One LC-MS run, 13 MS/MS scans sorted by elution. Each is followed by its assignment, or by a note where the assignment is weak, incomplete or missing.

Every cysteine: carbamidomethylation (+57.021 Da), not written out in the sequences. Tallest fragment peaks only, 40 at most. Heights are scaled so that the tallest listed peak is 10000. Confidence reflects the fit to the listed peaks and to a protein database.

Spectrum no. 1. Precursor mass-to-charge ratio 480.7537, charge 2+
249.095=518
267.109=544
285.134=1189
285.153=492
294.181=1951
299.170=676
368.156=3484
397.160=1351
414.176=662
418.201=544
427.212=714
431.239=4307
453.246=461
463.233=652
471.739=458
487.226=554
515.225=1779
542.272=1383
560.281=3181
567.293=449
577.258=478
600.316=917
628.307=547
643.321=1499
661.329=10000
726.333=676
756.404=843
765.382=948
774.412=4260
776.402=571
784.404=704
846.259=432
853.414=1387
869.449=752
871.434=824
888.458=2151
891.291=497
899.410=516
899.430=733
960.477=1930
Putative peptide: unknown

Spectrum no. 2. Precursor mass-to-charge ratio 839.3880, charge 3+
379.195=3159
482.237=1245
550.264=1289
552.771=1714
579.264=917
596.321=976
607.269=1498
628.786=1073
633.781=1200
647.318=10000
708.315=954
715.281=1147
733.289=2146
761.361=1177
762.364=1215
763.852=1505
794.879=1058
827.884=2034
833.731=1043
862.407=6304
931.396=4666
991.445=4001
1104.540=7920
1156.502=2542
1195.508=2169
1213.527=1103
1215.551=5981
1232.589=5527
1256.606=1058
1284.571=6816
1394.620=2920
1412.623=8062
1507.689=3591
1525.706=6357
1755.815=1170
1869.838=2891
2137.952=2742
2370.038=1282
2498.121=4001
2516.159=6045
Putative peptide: no peptide assigned

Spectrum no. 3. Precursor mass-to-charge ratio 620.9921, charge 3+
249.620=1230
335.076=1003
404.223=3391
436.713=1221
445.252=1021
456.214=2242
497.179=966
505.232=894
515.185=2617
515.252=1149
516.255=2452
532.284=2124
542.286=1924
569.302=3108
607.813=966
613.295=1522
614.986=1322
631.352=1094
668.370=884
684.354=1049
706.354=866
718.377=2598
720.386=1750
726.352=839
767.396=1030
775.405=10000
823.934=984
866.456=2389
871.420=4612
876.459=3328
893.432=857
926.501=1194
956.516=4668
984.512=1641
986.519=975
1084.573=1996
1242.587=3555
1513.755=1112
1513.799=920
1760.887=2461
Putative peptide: no reliable match

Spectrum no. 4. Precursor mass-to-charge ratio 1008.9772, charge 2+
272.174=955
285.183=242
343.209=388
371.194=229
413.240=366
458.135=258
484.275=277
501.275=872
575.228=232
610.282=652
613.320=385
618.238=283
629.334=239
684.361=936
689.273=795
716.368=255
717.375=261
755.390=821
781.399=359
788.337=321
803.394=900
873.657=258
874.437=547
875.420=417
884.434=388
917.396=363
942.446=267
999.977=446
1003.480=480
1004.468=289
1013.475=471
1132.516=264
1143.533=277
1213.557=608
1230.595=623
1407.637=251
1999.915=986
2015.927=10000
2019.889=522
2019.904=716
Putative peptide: no peptide assigned
Seems to contain ions of: VLAEAEAAEEEASSQSAAPR/2 at m/z 1008.48, with 272.174 (y2) | 343.209 (y3) | 413.240 (b4) | 484.275 (b5) | 501.275 (y5) | 613.320 (b6) | 629.334 (y6) | 684.361 (b7) | 716.368 (y7) | 755.390 (b8) | 874.437 (y9) | 884.434 (b9) | 1003.480 (y10) | 1013.475 (b10) | 1132.516 (y11) | 1213.557 (b12)

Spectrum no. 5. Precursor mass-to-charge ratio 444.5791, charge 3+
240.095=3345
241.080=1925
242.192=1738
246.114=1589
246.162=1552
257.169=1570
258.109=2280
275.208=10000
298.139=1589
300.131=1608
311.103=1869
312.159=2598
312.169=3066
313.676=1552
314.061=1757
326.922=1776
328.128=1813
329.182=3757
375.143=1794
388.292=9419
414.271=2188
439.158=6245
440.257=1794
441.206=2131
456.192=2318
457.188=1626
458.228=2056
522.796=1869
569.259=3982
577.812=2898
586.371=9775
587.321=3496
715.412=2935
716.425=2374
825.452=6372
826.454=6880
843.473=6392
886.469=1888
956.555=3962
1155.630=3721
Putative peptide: no peptide assigned

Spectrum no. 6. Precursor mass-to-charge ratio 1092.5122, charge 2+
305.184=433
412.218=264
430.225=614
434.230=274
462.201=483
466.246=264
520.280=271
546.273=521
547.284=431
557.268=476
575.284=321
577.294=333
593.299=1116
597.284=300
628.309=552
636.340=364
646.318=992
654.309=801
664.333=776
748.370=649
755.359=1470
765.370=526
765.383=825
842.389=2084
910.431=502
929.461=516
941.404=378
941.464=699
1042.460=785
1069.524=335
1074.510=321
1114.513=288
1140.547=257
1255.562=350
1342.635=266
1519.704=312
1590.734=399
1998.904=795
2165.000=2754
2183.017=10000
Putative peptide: unidentified
Seems to contain ions of: ALTGSYATYDAQVSTGYETGK/2 at m/z 1092.01, with 305.184 (y3) | 597.284 (y5) | 654.309 (y6) | 664.333 (b7) | 755.359 (y7) | 765.383 (b8) | 842.389 (y8) | 941.464 (y9) | 1140.547 (y11) | 1590.734 (y15) | 1998.904 (y19)

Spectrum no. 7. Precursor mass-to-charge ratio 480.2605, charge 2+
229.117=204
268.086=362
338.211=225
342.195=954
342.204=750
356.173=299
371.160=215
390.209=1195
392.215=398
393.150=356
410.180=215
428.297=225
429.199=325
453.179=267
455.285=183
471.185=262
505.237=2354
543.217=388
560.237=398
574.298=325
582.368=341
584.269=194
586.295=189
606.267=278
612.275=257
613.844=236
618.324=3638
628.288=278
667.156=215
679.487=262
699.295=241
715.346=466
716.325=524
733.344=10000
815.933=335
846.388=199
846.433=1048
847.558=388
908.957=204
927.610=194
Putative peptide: no confident match

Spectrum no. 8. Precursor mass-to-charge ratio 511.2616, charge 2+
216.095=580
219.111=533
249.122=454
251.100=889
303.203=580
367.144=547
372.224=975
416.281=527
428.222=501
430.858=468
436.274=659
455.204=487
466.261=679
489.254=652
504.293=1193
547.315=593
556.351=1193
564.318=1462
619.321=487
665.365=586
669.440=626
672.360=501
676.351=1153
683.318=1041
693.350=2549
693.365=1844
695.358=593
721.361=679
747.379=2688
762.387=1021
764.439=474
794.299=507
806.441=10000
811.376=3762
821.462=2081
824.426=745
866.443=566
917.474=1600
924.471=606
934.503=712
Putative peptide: unassigned

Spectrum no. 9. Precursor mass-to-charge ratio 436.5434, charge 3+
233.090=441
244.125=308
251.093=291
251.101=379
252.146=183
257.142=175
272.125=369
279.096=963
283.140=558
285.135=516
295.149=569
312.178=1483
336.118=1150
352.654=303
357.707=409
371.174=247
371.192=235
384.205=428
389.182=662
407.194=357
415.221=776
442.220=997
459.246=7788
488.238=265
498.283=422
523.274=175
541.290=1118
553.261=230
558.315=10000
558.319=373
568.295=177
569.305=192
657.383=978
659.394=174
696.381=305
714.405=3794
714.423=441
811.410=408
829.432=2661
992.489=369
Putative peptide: unidentified

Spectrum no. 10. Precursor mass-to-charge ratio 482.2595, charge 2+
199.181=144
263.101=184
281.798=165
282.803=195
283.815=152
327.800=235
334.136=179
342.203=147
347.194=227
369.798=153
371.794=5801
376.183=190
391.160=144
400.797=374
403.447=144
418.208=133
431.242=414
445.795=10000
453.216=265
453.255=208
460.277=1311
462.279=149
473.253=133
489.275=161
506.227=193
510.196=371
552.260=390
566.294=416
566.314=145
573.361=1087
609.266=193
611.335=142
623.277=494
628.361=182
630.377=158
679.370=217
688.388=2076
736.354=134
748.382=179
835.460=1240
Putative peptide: AGLDFEALK
Reliability: uncertain, 40%
Assigned peaks: 460.277 (y4) | 835.460 (y7) | 473.253 (precursor-H2O^2)

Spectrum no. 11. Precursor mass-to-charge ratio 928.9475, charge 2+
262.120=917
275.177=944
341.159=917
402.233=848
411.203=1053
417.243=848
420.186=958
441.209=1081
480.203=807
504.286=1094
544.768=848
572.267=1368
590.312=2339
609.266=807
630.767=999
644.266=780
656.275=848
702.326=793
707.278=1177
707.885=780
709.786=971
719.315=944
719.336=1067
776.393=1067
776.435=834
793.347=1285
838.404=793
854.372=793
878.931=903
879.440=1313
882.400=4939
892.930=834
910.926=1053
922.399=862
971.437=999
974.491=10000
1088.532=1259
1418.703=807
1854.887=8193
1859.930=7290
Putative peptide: unassigned
Seems to contain ions of: AYFGSELNPTWSEQVK/2 at m/z 928.45, with 590.312 (y5) | 776.393 (y6) | 882.400 (b8) | 974.491 (y8) | 1088.532 (y9)

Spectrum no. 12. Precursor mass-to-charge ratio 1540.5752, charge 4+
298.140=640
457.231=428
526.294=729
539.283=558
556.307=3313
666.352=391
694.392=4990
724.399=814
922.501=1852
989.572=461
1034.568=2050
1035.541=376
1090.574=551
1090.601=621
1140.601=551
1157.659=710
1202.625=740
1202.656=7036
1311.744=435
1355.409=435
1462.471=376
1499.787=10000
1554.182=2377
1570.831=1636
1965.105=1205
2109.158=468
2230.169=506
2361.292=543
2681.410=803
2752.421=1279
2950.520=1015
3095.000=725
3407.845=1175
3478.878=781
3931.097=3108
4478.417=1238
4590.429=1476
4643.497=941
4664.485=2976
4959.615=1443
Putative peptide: unassigned

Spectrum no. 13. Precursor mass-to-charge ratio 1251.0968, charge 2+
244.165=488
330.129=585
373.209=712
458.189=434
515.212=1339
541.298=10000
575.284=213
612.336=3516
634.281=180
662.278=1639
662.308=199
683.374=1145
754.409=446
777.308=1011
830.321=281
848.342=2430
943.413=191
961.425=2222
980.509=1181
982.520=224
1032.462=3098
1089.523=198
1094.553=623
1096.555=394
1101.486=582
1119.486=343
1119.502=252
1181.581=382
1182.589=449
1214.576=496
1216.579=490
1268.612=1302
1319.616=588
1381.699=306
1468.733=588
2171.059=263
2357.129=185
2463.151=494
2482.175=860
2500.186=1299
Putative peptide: unassigned

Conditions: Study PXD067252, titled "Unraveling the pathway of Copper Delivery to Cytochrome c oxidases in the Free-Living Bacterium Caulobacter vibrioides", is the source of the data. The biological source of the sample is Caulobacter vibrioides NA1000. Recorded for this sample: strain: NA1000; material: whole cells. enzyme=trypsin. The spectra were recorded on timsTOF Pro.